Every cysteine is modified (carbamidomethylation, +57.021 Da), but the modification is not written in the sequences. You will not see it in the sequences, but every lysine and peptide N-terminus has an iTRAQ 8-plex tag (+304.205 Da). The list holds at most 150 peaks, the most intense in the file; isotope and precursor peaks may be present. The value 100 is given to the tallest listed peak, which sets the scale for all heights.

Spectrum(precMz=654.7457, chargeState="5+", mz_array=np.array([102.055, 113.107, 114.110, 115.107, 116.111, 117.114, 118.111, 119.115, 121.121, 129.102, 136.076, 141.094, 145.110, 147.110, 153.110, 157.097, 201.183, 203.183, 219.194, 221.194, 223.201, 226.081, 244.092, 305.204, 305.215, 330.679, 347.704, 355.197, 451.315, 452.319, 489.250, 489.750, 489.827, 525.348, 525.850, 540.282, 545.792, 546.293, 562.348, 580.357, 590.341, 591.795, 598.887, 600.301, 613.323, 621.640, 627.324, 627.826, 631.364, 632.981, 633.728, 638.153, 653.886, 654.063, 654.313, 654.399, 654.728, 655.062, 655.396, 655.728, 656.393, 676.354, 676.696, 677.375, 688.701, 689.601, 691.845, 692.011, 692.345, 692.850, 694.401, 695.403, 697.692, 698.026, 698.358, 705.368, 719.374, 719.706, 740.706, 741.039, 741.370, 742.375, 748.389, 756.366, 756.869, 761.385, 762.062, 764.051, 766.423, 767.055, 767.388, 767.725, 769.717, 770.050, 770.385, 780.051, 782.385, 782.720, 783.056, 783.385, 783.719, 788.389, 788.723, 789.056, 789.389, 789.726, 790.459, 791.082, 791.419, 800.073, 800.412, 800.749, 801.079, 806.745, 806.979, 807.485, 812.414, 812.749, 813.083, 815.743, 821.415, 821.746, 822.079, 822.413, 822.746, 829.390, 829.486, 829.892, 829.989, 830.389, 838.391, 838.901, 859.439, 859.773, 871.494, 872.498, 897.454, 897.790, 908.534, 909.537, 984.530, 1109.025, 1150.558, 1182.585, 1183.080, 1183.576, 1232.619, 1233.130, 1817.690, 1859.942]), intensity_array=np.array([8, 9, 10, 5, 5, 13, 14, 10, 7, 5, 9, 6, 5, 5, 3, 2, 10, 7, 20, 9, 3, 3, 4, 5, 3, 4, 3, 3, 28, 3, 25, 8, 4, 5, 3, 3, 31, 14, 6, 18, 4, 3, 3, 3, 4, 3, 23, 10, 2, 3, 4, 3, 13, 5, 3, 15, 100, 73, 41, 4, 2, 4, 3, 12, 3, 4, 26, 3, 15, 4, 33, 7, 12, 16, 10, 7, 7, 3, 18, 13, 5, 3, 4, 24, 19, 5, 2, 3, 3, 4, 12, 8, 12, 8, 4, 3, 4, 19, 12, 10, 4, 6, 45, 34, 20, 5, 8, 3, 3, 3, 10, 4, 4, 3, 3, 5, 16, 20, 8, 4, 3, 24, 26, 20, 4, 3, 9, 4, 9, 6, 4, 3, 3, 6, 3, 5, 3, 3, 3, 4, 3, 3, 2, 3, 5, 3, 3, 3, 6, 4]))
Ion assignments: y1 +K (451.32), y2 +E (580.36), y3 +N (694.40), y3 2+ (347.70), y4 +I (807.49), b6 2+ (489.25), b7 2+ +L (545.79), b8 2+ +Y (627.32), b9 2+ +E (691.85), b10 2+ +E (756.37), b12 3+ +M(ox)K (697.69), b13 3+ +E (740.71), b14 3+ +S (769.72), b15 2+ +G (1182.59), b15 3+ (788.72), b16 3+ +V (821.75), b17 3+ +I (859.44), b18 3+ +N (897.45), y2-H2O (562.35), y3-NH3 (677.38), y4-NH3 (790.46), int. GV-CO (129.10), int. GV (157.10), int. NE-H2O (226.08), int. NE (244.09), imm. E (102.06), imm. Y (136.08), whole tag (305.22), tag reporter (113.11), tag reporter (114.11), tag reporter (115.11), tag reporter (116.11), tag reporter (117.11), tag reporter (118.11), tag reporter (119.12), tag reporter (121.12), y1 iso1 (452.32), b6 2+ iso1 (489.75), b7 2+ iso1 (546.29), b8 2+ iso1 (627.83), b9 2+ iso1 (692.35), b9 2+ iso2 (692.85), y3 iso1 (695.40), b12 3+ iso1 (698.03), b12 3+ iso2 (698.36), b13 3+ iso1 (741.04), b13 3+ iso2 (741.37), b10 2+ iso1 (756.87), b14 3+ iso1 (770.05), b14 3+ iso2 (770.39), b15 3+ iso1 (789.06), b15 3+ iso2 (789.39), b15 3+ iso3 (789.73), b16 3+ iso1 (822.08), b16 3+ iso2 (822.41), b16 3+ iso3 (822.75), b17 3+ iso1 (859.77), b18 3+ iso1 (897.79), b15 2+ iso1 (1183.08), b15 2+ iso2 (1183.58)
ID: TREGNDLYEEM(ox)KESGVINEK
How sure: confident, 99%
Modified residues: oxidation on M11; Elemental formula: C118[13C]21H229N36[15N]3O48S; Calculated monoisotopic mass: 3268.7013 Da; Mass error: -2.8 ppm; Share of listed intensity explained: 52%; Backbone bonds with an ion: 13 of 19; Observed mass: 3268.692 Da

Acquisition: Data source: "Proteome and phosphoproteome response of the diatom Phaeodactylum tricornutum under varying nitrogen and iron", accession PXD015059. Sampled organism(s): Phaeodactylum tricornutum. Sample conditions: material: cells; fraction: fraction 3. For these measurements the instrument was LTQ Orbitrap Velos.